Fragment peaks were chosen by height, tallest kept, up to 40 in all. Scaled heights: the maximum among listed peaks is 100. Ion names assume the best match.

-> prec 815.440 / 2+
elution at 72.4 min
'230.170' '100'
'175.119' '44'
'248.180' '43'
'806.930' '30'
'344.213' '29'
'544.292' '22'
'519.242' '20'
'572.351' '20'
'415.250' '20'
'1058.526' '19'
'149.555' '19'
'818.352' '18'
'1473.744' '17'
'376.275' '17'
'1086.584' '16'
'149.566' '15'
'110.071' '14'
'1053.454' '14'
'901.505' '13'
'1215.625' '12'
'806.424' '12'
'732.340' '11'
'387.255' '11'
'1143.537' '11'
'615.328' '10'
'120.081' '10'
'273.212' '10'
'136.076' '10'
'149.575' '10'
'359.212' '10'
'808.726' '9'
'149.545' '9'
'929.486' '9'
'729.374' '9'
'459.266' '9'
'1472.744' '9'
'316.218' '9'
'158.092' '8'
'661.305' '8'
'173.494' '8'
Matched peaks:
mz,ion
175.119,y(1)+
459.266,y(5)+
572.351,y(6)+
901.505,y(9)+
1086.584,y(11)+
1215.625,y(12)+
344.213,b(1)+
415.250,b(2)+
544.292,b(3)+
615.328,b(4)+
729.374,b(5)+
929.486,b(7)+
1058.526,b(8)+
158.092,y(1)-NH3+
316.218,a(1)+
387.255,a(2)+
806.930,p-NH3++
230.170,cleaved tag
Matches:
  (tmt)-NAEANSLELGAVGR: 99%
Molecular formula: C65[13C]4H117N20[15N]O24
Monoisotopic mass: 1628.8685 Da
Explained intensity: 56%
Backbone bonds with an ion: 9 of 13
Observed mass: 1628.865 Da

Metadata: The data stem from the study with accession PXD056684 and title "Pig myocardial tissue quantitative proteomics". This sample is of Sus scrofa domesticus origin. Proteolysis: trypsin. These are HCD spectra acquired on Orbitrap Fusion.